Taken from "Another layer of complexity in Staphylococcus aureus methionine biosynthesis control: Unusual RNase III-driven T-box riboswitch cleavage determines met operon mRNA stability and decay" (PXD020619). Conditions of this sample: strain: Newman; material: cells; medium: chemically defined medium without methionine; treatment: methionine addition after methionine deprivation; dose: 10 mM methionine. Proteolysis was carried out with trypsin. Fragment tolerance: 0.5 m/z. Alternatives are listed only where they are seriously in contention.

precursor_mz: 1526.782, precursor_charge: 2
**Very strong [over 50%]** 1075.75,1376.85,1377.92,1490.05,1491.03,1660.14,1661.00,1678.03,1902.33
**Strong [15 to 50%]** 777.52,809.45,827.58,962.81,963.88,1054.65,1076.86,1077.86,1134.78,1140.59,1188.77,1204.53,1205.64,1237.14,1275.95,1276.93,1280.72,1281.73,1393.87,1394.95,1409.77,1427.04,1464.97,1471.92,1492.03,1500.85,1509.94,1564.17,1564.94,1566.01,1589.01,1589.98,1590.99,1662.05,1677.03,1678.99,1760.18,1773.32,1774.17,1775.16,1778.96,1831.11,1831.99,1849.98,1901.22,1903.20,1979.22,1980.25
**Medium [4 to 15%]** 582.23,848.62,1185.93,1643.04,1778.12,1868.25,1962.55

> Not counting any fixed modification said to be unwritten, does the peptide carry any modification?
Yes, specifically a heavy SILAC label on R28.

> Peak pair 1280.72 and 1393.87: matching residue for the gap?
For a gap of 113.15, the match is leucine or isoleucine (L/I), with residue mass 113.08.

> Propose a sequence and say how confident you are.
VHETDTGSPEVQIAVLTAEINAVNEHLR(+10.01), confident, 99%

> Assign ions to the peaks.
777.52 → y6
809.45 → b8-H2O
827.58 → b8
848.62 → y7
962.81 → y8
963.88 → y8 iso1
1075.75 → y9
1076.86 → y9 iso1
1134.78 → b11-H2O
1185.93 → y22^2
1275.95 → y11
1276.93 → y11 iso1
1280.72 → b12
1376.85 → y12 or b13-NH3
1393.87 → b13
1394.95 → b13 iso1
1464.97 → b14
1471.92 → y13-H2O
1490.05 → y13
1491.03 → y13 iso1
1589.01 → y14
1643.04 → y15-NH3
1660.14 → y15
1677.03 → b16
1760.18 → b17-H2O
1773.32 → y16
1778.12 → b17
1831.11 → b18-H2O
1901.22 → y17